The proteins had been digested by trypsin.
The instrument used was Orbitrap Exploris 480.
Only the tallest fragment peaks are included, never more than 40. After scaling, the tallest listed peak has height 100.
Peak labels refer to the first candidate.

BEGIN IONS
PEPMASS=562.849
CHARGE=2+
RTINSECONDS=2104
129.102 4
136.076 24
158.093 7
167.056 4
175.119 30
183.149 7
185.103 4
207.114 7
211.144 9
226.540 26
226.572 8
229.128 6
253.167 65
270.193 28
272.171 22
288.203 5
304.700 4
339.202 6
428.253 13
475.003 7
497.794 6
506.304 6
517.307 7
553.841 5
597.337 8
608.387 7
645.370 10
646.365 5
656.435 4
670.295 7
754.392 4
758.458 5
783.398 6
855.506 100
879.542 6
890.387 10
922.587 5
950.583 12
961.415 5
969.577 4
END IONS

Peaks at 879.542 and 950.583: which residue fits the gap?
The spacing of 71.041 matches alanine (A), whose residue mass is 71.037.

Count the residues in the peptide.
The peptide has 10 residues.

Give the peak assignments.
y1 = 175.119, y5 = 517.307, y6 = 645.370, y7 = 758.458, y8 = 855.506, y8^2+ = 428.253, y9^2+ = 506.304, b2 = 270.193, b5 = 608.387, b5^2+ = 304.700, b8 = 879.542, b9 = 950.583, y1-17 = 158.093, y2-17 = 229.128, y9-17^2+ = 497.794, b2-17 = 253.167, a9 = 922.587, p-18^2+ = 553.841, internal PL-28 = 183.149, internal PL = 211.144, internal PLQ = 339.202

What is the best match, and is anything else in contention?
LRPLQISAAR 0.99

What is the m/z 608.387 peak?
m/z 608.387, ion b5, the first 5 residues (LRPLQ), charge 1+.

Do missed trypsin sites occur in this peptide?
No.

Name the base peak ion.
m/z 855.506 is assigned as y8, that is, the last 8 residues (PLQISAAR), charge 1+.

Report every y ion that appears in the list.
y1, y5, y6, y7, y8 and y9.